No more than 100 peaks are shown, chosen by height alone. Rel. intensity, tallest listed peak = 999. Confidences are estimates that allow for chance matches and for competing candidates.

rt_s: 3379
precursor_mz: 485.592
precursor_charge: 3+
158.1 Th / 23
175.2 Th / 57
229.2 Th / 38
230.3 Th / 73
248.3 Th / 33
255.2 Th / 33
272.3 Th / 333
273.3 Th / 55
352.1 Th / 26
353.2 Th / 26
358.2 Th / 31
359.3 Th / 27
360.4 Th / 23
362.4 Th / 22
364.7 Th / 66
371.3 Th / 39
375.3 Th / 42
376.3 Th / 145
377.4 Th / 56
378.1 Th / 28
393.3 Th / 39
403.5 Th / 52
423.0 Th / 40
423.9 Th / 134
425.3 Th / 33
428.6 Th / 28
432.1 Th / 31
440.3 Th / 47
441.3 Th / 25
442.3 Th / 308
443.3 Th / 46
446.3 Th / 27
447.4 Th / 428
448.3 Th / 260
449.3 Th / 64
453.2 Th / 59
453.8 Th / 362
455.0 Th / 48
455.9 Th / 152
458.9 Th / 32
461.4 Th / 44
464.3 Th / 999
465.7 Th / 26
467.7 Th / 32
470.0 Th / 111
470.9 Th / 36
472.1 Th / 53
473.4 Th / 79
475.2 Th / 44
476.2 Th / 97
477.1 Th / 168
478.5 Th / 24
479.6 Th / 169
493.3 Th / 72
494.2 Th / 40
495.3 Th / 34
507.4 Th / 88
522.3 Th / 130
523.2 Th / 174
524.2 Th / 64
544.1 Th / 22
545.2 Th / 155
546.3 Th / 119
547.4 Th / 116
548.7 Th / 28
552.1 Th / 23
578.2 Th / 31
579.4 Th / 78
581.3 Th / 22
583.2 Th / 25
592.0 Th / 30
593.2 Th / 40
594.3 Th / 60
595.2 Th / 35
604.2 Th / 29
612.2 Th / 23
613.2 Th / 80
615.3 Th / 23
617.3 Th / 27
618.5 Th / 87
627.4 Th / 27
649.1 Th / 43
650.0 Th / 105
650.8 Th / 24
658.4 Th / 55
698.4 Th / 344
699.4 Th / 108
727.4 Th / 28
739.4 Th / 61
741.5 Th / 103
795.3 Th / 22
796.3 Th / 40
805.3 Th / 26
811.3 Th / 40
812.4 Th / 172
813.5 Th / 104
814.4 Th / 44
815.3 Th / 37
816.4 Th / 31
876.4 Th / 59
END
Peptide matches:
1. [TMT6plex]-EADIM[Oxidation]AHPLGR, 99%
PTMs: a TMT 6/10/11-plex tag on the N-terminus and oxidation on M5
Molecular formula: C59[13C]4H104N17[15N]O19S
Monoisotopic mass: 1453.7550 Da
Cleavages seen: 5 of 10
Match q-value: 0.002
Precursor neutral mass: 1453.754 Da
Fragment assignments: 442.3 = y4+, 443.3 = y4+ iso1, 455.9 = y8++, 479.6 = precursor-H2O+++, 507.4 = b7++, 545.2 = b3+, 579.4 = y5+, 658.4 = b4+, 805.3 = b5+, 876.4 = b6+

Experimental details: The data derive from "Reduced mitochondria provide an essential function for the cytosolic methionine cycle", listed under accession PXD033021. Taxonomy: Paratrimastix pyriformis. Sample details: material: cells; tmt channels: differential centrifugation subcellular fractions (LOPIT). Cleaved with trypsin. Instrument: Orbitrap Fusion, CID. Low-resolution MS/MS; allow 0.5 m/z on fragment masses.